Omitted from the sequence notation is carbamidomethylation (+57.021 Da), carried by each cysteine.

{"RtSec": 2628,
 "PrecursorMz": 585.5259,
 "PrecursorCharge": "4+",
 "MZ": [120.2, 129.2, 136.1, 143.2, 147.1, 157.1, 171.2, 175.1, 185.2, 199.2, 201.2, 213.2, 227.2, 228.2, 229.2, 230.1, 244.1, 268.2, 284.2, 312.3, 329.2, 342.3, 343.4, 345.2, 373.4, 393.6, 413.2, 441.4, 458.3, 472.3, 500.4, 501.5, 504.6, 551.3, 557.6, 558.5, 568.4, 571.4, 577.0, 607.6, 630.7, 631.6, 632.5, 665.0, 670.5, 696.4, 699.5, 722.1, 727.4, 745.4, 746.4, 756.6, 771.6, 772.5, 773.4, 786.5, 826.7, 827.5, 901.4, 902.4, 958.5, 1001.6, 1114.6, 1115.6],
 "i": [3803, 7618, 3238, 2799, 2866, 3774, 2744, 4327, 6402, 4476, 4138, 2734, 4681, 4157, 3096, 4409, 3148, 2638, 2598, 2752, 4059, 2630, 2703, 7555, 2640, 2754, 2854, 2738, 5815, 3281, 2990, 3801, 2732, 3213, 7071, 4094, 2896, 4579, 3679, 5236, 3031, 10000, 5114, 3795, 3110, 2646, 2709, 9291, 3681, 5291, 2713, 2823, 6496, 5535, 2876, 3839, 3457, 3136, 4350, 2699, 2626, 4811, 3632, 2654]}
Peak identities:
m/z 136.1: imm(Y)
m/z 175.1: y(1)
m/z 213.2: b(2)-NH3
m/z 230.1: b(2)
m/z 312.3: y(2)
m/z 345.2: b(3)
m/z 458.3: b(4)
m/z 571.4: b(5)
m/z 607.6: y(9) 2+
m/z 665.0: y(10) 2+
m/z 670.5: b(12) 2+ or b(6)
m/z 722.1: y(11) 2+
m/z 771.6: y(12) 2+
m/z 901.4: y(6)
m/z 902.4: y(6) isotope
m/z 1114.6: y(8)
m/z 1115.6: y(8) isotope
Best match: DNDIIVQVNDVNVEHCYHR
Reliability: near certain, 99%
PTMs: only the fixed ones
Chemical formula: C98H151N31O34S
Calculated monoisotopic mass: 2338.0760 Da
Mass error: -0.7 ppm
Explained intensity: 30%
Cleavages seen: 12 of 18
Protein match: Tight junction protein ZO-1-like (A0A913X555)
Neutral mass: 2338.074 Da
Order not shown by the fragments: D1-N2, V6-Q7, N12-V13, E14-Y17

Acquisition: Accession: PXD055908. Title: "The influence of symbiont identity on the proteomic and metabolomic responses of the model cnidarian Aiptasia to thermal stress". This one is from Exaiptasia diaphana. Experimental condition: material: host tissue fraction (symbionts removed). Proteolytic enzyme: trypsin. Instrument used: Orbitrap Fusion Lumos. Fragmentation used: HCD. Fragment tolerance: 0.5 m/z.